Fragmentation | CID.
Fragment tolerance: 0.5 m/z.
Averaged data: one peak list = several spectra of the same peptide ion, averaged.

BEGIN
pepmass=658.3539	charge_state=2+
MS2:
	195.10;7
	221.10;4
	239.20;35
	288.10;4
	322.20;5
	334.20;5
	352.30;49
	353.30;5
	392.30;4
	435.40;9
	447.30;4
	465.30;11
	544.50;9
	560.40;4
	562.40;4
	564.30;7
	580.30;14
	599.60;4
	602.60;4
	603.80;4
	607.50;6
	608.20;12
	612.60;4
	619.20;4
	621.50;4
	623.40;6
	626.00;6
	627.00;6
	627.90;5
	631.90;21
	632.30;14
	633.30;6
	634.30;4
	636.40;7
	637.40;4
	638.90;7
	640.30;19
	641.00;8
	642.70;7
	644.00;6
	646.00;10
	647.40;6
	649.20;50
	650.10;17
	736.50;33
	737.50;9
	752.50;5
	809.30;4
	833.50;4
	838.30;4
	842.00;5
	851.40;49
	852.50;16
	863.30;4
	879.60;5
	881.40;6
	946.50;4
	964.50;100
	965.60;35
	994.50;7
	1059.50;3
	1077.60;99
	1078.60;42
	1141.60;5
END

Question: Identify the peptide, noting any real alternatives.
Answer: THILDATEIFR
Reliability: very strong
Lower-ranked matches: none in contention

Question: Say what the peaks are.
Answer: 221.10 b2-H2O; 239.20 b2; 322.20 y2; 334.20 b3-H2O; 352.30 b3; 353.30 b3 iso1; 435.40 y3; 447.30 b4-H2O; 465.30 b4; 562.40 b5-H2O; 564.30 y4; 580.30 b5; 608.20 y10(2+); 623.40 a6; 647.40 y5-H2O; 649.20 precursor-H2O(2+); 736.50 y6; 737.50 y6 iso1; 752.50 b7; 833.50 y7-H2O; 851.40 y7; 852.50 y7 iso1; 881.40 b8; 946.50 y8-H2O; 964.50 y8; 965.60 y8 iso1; 994.50 b9; 1059.50 y9-H2O; 1077.60 y9; 1078.60 y9 iso1; 1141.60 b10

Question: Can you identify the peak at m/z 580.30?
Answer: The signal at m/z 580.30 is annotated b5: the first 5 residues (THILD), charge 1+.

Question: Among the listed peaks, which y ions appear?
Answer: y2, y3, y4, y6, y7, y8, y9 and y10.